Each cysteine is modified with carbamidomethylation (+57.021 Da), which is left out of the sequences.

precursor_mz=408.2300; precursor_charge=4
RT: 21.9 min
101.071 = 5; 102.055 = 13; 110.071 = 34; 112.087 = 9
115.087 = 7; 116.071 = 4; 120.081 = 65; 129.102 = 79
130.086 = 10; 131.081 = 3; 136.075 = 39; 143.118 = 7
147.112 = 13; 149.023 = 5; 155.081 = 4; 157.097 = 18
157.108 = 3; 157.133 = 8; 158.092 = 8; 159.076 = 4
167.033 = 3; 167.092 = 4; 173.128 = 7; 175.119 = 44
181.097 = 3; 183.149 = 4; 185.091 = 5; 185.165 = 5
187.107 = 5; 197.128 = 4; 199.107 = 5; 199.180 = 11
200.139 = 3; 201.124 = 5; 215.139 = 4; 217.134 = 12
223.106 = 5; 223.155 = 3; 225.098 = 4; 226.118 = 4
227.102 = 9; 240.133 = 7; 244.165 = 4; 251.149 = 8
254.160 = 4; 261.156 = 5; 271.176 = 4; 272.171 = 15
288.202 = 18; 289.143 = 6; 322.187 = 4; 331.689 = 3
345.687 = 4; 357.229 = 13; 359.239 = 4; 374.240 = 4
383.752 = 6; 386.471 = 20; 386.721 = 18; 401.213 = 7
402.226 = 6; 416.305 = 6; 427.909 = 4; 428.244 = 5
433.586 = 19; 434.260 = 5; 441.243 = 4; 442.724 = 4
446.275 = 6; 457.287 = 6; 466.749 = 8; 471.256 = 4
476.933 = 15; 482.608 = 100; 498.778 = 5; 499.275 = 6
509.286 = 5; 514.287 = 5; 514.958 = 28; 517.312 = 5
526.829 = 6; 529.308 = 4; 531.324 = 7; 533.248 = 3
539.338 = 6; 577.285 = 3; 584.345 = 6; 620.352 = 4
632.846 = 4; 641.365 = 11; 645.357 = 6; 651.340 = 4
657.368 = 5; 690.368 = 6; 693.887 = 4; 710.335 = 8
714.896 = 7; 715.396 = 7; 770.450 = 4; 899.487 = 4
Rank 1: SPFNDRFPLKRPR
Conf.: confident, 99%
Elemental formula: C74H116N24O18 | Matched intensity: 43% | Source protein: Pre-mRNA cleavage complex 2 protein Pcf11 (PCF11, O94913) | Location: 705-717 | Residues the ladder does not order: N4-D5, P8-R11
Ion assignments:
175.119 y1
272.171 y2
383.752 y6^2
457.287 y7^2
357.229 y8^3
433.586 y10^3
482.608 y11^3
514.958 y12^3
386.471 y12^4
185.091 b2
157.108 y1-18
158.092 y1-17
254.160 y2-18
539.338 y4-17
526.829 y8-17^2
584.345 y9-17^2
641.365 y10-17^2
714.896 y11-17^2
157.097 a2
533.248 int(FNDR)
112.087 Imm-R-17
120.081 Imm-F
386.721 y12^4 M+1
715.396 y11-17^2 M+1

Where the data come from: Material from Homo sapiens was analysed. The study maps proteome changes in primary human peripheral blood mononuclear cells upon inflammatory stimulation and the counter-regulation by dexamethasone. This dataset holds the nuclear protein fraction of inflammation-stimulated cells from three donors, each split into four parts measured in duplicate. Sample details: material: peripheral blood mononuclear cells; treatment: inflammatory stimulation; extract: nuclear proteins; method: Q Exactive LC-MS/MS. Digestion of the proteins employed trypsin. The experiment used HCD for fragmentation.